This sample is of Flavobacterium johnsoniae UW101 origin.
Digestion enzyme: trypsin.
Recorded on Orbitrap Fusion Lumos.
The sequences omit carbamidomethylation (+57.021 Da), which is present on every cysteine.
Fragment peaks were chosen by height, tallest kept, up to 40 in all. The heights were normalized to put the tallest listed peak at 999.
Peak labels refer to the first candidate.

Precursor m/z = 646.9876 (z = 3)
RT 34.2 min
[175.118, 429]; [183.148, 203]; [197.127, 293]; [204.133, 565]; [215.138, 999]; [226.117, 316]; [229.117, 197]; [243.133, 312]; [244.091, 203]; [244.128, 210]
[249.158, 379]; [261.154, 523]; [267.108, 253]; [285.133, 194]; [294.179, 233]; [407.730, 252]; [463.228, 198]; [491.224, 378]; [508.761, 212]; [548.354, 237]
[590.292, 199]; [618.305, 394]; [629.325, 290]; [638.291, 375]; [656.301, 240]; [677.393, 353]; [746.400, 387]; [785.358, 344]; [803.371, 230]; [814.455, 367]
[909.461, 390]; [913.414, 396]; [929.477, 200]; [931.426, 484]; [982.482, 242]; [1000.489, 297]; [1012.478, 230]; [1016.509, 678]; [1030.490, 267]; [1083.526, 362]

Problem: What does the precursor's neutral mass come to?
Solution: Mass (neutral) 1937.941 Da, computed as (m/z − 1.00728) × 3.

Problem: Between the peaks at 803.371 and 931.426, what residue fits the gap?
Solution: Between the peaks lies a gap of 128.055, matching glutamine (Q), for which the residue mass is 128.059.

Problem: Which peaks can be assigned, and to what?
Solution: 215.14 a2, 229.12 int DL, 243.13 b2, 244.09 int EN, 244.13 y2-NH3, 261.15 y2, 267.11 int EH, 285.13 int HF, 491.22 b4-H2O, 618.31 y5, 638.29 b5-H2O, 656.30 b5, 746.40 y6, 785.36 b6-H2O, 803.37 b6, 909.46 y7, 913.41 b7-H2O, 931.43 b7, 1012.48 b8-H2O, 1030.49 b8

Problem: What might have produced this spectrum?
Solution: EIEHFFQVYKDLENK [very strong, 99%]

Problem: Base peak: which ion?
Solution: Ion a2 is the peak at m/z 215.138: the first 2 residues (EI), charge 1+, minus CO.

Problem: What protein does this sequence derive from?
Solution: Inorganic pyrophosphatase (ppa, A5FJW5), residues 124 to 138.